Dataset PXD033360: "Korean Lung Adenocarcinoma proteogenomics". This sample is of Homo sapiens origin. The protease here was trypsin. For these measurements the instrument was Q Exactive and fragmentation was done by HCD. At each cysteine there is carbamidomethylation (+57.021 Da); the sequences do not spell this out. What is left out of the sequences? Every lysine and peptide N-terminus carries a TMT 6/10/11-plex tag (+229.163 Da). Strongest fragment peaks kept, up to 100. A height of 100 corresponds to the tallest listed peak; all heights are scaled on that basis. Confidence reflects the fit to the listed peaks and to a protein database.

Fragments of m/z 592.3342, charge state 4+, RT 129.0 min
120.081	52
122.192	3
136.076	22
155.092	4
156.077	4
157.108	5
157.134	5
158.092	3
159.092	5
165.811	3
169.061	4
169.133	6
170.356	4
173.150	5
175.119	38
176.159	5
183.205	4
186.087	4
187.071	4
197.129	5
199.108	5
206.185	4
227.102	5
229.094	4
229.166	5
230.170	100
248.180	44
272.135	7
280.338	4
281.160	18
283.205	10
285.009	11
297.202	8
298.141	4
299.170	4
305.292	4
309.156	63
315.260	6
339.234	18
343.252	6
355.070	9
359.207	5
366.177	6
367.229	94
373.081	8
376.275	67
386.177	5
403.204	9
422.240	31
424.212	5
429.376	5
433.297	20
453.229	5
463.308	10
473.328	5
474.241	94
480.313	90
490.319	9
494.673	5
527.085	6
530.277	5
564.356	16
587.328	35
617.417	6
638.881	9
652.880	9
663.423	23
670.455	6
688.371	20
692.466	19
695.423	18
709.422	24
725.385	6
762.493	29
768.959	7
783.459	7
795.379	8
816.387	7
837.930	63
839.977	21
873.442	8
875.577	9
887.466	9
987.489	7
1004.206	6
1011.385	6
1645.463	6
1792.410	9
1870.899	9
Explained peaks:
120.08 immonium F
157.11 y1-H2O
158.09 y1-NH3
169.13 internal-VP-CO
175.12 y1
186.09 internal-AN
197.13 internal-VP
199.11 internal-PE-CO
227.10 internal-PE
229.09 internal-NN
230.17 intact tag
272.14 y2-NH3
297.20 b3²⁺
299.17 internal-LAN
339.23 a1
367.23 b1
386.18 y3-NH3
403.20 y3
474.24 y4
480.31 b2
587.33 y5
652.88 b9²⁺
688.37 y6
692.47 b4
709.42 b10²⁺
837.93 y14²⁺
839.98 b12²⁺
887.47 y15²⁺
Possible sequences: {"HLLVPERETLFNTLANNR": 0.99}
Modifications: only the fixed ones
Theoretical neutral mass: 2365.3069 Da
Precursor mass error: +0.3 ppm
Bond coverage: 11 of 17